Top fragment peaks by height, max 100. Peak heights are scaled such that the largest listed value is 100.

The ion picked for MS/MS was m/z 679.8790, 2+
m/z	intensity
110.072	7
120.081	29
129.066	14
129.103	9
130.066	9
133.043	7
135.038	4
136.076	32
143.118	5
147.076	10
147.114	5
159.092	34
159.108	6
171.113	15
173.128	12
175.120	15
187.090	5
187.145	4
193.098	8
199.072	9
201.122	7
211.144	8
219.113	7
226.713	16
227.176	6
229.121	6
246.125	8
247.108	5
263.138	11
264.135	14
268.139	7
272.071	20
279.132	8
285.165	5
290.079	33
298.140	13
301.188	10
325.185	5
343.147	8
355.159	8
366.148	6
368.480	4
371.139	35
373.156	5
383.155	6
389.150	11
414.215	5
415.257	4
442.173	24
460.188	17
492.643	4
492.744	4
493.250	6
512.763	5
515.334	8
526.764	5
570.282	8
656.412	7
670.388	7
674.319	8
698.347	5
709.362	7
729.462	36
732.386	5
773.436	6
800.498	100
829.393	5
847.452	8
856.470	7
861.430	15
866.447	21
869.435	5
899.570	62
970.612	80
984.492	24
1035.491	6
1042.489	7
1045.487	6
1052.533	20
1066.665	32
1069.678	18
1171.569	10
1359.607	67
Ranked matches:
* EC[Carbamidomethyl]VAVATLNLLR	0.99
Modified residues: carbamidomethylation on C2
Chemical formula: C58H103N17O18S
Theoretical neutral mass: 1357.7388 Da
Explained intensity: 40%
Backbone bonds with an ion: 7 of 11
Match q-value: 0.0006
Protein: E3 ubiquitin-protein ligase HERC2 (HERC2, O95714)
Measured neutral mass: 1357.743 Da
Order not fixed by the main ion series: E1-C2, T7-L8, N9-L11
Interpreted peaks: 133.04 is imm. C(cam), 175.12 is y1, 272.07 is b2-H2O, 290.08 is b2, 371.14 is b3-H2O, 389.15 is b3, 442.17 is b4-H2O, 460.19 is b4, 515.33 is y4, 729.46 is y6, 800.50 is y7, 899.57 is y8, 970.61 is y9, 1069.68 is y10

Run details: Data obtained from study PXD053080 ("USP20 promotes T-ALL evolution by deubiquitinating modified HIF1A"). Organism(s): Homo sapiens. Conditions of this sample: material: cell lysate immunoprecipitate; genotype: USP20-Flag overexpression; treatment: anti-Flag (USP20-Flag) pull-down. The digesting enzyme was trypsin. The instrument was Orbitrap Exploris 480. The peak lists were processed by MaxQuant, which moves fragments of known charge to their 1+ m/z.